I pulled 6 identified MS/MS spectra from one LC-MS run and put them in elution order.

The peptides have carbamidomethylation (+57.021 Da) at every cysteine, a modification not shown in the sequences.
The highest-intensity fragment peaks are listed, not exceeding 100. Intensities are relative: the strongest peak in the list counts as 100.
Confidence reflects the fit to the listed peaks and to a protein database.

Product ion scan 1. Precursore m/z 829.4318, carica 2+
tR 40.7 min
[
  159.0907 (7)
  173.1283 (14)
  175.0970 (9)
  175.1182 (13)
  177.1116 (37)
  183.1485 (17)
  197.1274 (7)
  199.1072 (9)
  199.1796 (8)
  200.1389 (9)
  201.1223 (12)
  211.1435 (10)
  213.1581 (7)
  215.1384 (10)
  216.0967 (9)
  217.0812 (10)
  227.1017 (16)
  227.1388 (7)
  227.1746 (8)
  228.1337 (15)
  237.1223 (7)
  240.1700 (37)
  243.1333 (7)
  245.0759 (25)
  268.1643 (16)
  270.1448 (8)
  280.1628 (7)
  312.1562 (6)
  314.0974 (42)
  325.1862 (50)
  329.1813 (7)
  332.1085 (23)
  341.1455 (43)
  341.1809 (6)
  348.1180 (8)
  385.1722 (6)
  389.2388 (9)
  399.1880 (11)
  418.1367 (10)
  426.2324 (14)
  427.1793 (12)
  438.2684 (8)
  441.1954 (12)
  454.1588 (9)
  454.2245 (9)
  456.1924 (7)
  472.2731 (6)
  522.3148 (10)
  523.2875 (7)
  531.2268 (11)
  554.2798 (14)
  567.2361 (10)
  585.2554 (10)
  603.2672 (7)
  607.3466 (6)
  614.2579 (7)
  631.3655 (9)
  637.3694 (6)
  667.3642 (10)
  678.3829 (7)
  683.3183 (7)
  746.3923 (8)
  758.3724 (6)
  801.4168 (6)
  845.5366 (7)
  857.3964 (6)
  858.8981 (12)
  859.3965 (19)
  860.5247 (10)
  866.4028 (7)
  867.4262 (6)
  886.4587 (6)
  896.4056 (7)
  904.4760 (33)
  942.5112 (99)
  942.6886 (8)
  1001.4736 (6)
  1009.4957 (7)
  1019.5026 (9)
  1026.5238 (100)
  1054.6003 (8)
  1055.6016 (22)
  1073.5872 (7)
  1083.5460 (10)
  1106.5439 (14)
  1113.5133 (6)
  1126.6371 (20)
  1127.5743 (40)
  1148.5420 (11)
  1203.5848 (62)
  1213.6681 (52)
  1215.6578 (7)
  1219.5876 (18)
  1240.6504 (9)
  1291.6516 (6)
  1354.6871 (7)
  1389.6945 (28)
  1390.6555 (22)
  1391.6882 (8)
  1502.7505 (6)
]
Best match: DESISALPVDELIEK
Posterior probability: 99%
Annotation:
| m/z | ion |
|---|---|
| 217.0812 | a2 |
| 245.0759 | b2 |
| 312.1562 | PVD internal |
| 314.0974 | b3-H2O |
| 332.1085 | b3 |
| 389.2388 | y3 |
| 427.1793 | b4-H2O |
| 441.1954 | PVDE internal |
| 554.2798 | PVDEL internal |
| 585.2554 | b6-H2O |
| 603.2672 | b6 |
| 631.3655 | y5 |
| 667.3642 | PVDELI internal |
| 746.3923 | y6 |
| 942.5112 | y8 |
| 1009.4957 | b10-H2O |
| 1055.6016 | y9 |
| 1126.6371 | y10 |
| 1213.6681 | y11 |

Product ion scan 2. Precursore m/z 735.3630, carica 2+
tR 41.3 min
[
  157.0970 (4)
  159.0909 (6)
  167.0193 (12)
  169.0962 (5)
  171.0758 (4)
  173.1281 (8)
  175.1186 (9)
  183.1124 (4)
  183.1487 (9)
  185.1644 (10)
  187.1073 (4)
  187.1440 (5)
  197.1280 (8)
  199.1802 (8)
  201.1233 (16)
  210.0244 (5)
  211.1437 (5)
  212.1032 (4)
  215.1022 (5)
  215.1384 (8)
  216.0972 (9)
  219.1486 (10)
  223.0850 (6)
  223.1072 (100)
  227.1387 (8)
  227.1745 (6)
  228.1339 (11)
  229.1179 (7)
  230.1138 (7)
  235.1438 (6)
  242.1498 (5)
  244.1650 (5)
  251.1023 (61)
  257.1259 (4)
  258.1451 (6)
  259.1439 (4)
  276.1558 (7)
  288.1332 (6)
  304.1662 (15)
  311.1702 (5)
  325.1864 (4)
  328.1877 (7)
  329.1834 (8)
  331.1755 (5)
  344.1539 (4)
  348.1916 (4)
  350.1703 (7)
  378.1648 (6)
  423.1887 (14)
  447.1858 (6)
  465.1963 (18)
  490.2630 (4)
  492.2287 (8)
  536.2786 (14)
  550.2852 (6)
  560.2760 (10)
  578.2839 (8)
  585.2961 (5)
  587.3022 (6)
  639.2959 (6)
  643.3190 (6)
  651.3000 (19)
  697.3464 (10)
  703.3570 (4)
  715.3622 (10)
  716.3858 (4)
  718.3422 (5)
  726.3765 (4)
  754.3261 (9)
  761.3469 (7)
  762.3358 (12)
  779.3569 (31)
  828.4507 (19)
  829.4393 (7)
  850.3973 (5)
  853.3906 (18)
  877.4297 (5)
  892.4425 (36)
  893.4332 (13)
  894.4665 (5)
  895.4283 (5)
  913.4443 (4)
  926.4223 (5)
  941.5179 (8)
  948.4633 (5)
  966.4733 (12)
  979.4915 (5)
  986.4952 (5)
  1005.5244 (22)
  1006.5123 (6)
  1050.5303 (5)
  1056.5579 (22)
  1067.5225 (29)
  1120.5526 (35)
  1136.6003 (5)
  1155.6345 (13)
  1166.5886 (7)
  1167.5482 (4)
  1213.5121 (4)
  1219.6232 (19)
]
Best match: SYVDLLQDLM(+15.99)EK
Posterior probability: 99%
Annotation:
| m/z | ion |
|---|---|
| 187.1073 | VD-CO internal |
| 199.1802 | LL-CO internal |
| 201.1233 | DL-CO internal |
| 215.1022 | VD internal |
| 223.1072 | a2 |
| 227.1745 | LL internal |
| 229.1179 | DL internal |
| 242.1498 | LQ internal |
| 251.1023 | b2 |
| 258.1451 | y2-H2O |
| 276.1558 | y2 |
| 328.1877 | VDL internal |
| 350.1703 | b3 |
| 378.1648 | YVD internal |
| 423.1887 | y3 |
| 447.1858 | b4-H2O |
| 465.1963 | b4 |
| 536.2786 | y4 |
| 550.2852 | a5 |
| 560.2760 | b5-H2O |
| 578.2839 | b5 |
| 587.3022 | y5-CH4SO |
| 651.3000 | y5 |
| 715.3622 | y6-CH4SO |
| 761.3469 | y6-H2O |
| 762.3358 | y6-NH3 |
| 779.3569 | y6 |
| 892.4425 | y7 |
| 1005.5244 | y8 |
| 1056.5579 | y9-CH4SO |
| 1120.5526 | y9 |
| 1219.6232 | y10 |

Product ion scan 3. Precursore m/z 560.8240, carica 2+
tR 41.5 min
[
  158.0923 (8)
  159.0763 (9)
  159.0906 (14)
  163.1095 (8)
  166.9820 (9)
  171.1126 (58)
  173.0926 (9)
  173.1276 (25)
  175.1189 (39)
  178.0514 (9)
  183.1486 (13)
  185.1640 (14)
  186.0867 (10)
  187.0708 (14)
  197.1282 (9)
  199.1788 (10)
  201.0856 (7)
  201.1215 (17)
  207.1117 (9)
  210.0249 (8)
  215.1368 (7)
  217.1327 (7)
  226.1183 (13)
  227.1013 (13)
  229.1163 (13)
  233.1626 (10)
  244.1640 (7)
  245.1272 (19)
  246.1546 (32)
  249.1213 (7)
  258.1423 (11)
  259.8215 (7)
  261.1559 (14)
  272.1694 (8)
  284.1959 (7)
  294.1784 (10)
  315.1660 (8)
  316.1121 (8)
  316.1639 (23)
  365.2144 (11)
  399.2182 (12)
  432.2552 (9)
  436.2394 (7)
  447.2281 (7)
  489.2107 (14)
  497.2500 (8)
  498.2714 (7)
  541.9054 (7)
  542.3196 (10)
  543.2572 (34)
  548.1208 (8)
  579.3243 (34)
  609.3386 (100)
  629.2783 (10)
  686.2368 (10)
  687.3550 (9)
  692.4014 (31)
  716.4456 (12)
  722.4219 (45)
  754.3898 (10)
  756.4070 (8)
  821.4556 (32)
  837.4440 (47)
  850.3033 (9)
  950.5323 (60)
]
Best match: AVLDIPFAFK
Posterior probability: 99%
Annotation:
| m/z | ion |
|---|---|
| 171.1126 | b2 |
| 284.1959 | b3 |
| 294.1784 | y2 |
| 316.1639 | PFA internal |
| 365.2144 | y3 |
| 399.2182 | b4 |
| 609.3386 | y5 |
| 722.4219 | y6 |
| 837.4440 | y7 |
| 950.5323 | y8 |

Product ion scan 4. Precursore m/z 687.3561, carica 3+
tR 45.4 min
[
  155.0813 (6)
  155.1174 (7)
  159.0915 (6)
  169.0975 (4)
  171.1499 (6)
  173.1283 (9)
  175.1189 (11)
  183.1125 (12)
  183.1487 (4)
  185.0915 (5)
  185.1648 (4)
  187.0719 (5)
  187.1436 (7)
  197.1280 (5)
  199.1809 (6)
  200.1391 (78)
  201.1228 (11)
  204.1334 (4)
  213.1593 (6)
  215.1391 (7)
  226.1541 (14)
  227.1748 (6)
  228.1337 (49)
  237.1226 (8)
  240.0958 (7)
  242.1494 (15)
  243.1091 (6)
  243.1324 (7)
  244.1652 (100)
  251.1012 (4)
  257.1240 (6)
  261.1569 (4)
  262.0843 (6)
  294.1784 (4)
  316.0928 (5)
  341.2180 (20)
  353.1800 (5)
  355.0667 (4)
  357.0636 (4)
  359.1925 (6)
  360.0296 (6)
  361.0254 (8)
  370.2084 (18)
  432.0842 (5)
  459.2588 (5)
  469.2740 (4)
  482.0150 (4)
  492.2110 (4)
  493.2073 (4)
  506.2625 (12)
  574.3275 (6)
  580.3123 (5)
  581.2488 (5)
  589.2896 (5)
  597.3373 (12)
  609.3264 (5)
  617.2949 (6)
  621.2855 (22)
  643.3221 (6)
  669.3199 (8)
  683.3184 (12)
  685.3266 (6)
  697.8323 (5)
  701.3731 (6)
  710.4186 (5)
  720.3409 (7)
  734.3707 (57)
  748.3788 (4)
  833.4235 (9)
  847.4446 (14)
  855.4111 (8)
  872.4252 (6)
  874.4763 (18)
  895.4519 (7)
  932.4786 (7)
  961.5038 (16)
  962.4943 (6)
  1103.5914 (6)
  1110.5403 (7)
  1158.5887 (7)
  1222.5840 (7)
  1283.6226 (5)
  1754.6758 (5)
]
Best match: NILQQLQNM(+15.99)NIIDFDPK
Posterior probability: 99%
Annotation:
| m/z | ion |
|---|---|
| 199.1809 | IL-CO internal |
| 200.1391 | a2 |
| 226.1541 | y2-H2O |
| 227.1748 | IL internal |
| 228.1337 | b2 |
| 242.1494 | LQ internal |
| 243.1091 | QN internal |
| 244.1652 | y2 |
| 257.1240 | QQ internal |
| 262.0843 | NM(+15.99) internal |
| 341.2180 | b3 |
| 359.1925 | y3 |
| 370.2084 | LQQ internal |
| 469.2740 | b4 |
| 506.2625 | y4 |
| 580.3123 | b5-NH3 |
| 597.3373 | b5 |
| 621.2855 | y5 |
| 710.4186 | b6 |
| 734.3707 | y6 |
| 847.4446 | y7 |
| 961.5038 | y8 |
| 1222.5840 | y10 |

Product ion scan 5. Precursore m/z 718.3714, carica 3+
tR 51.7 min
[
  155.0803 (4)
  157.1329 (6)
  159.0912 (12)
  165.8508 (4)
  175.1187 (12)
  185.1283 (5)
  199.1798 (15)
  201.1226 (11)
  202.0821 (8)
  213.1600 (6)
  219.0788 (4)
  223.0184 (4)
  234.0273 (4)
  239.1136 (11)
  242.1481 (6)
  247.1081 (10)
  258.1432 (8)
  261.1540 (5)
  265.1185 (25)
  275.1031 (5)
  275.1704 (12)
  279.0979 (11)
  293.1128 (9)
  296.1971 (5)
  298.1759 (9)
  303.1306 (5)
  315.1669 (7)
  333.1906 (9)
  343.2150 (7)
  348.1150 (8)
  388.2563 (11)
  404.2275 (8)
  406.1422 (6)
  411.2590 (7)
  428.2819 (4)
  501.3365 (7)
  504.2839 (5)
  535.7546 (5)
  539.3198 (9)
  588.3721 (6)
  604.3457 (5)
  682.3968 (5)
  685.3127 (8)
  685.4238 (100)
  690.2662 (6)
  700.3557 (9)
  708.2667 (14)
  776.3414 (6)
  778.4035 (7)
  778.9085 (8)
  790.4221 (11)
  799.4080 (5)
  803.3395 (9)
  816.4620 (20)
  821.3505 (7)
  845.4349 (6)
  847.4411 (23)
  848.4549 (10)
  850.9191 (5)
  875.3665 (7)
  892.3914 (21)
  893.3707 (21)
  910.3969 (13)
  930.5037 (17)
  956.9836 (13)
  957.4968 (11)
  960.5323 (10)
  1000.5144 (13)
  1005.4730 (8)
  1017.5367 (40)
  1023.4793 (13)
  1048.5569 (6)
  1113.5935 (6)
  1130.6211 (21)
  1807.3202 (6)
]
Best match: EYMSNTLAILSNMPSLLQK
Posterior probability: 99%
Annotation:
| m/z | ion |
|---|---|
| 157.1329 | LA-CO internal |
| 185.1283 | LA internal |
| 201.1226 | LS internal |
| 202.0821 | SN internal |
| 219.0788 | MS internal |
| 242.1481 | LQ internal |
| 258.1432 | y2-NH3 |
| 265.1185 | a2 |
| 275.1031 | b2-H2O |
| 275.1704 | y2 |
| 293.1128 | b2 |
| 298.1759 | PSL internal |
| 303.1306 | SNT internal |
| 315.1669 | LSN internal |
| 343.2150 | y6^2 |
| 388.2563 | y3 |
| 406.1422 | b3-H2O |
| 411.2590 | PSLL internal |
| 501.3365 | y4 |
| 539.3198 | PSLLQ internal |
| 588.3721 | y5 |
| 685.4238 | y6 |
| 708.2667 | b6-H2O |
| 816.4620 | y7 |
| 821.3505 | b7-H2O |
| 892.3914 | b8-H2O |
| 893.3707 | b8-NH3 |
| 910.3969 | b8 |
| 930.5037 | y8 |
| 1000.5144 | y9-NH3 |
| 1005.4730 | b9-H2O |
| 1017.5367 | y9 |
| 1023.4793 | b9 |
| 1113.5935 | y10-NH3 |
| 1130.6211 | y10 |

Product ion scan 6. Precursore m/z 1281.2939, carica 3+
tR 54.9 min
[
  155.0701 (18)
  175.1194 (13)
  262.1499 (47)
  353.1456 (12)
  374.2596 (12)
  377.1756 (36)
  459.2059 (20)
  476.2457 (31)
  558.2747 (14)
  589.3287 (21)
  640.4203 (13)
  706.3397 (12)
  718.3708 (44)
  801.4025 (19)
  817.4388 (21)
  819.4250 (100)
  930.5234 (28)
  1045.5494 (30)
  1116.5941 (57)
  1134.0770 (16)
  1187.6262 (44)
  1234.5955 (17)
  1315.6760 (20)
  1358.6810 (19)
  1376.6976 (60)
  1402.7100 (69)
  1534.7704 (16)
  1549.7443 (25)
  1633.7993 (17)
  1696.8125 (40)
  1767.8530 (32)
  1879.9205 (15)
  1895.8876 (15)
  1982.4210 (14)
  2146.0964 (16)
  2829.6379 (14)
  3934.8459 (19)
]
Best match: SLEEVPKTEYSIPDASSIQAFM(+15.99)SQAADLVELVDSR
Posterior probability: 99%
Annotation:
| m/z | ion |
|---|---|
| 175.1194 | y1 |
| 262.1499 | y2 |
| 377.1756 | y3 |
| 459.2059 | b4 |
| 476.2457 | y4 |
| 558.2747 | b5 |
| 589.3287 | y5 |
| 706.3397 | PKTEYS internal |
| 718.3708 | y6 |
| 817.4388 | y7 |
| 930.5234 | y8 |
| 1045.5494 | y9 |
| 1116.5941 | y10 |
| 1187.6262 | y11 |
| 1315.6760 | y12 |
| 1358.6810 | b12-H2O |
| 1376.6976 | b12 |
| 1402.7100 | y13 |
| 1549.7443 | y14 |
| 1633.7993 | y30-H2O^2 |
| 1696.8125 | y15 |
| 1767.8530 | y16 |
| 1895.8876 | y17 |

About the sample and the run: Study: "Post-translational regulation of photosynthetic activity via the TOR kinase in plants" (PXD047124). Species: Nicotiana benthamiana. The sample: material: leaf; treatment: biotin labelling; extract: streptavidin enrichment of biotinylated proteins. The protein sample was treated with trypsin for digestion. Fragment spectra were generated by HCD and measured on Q Exactive.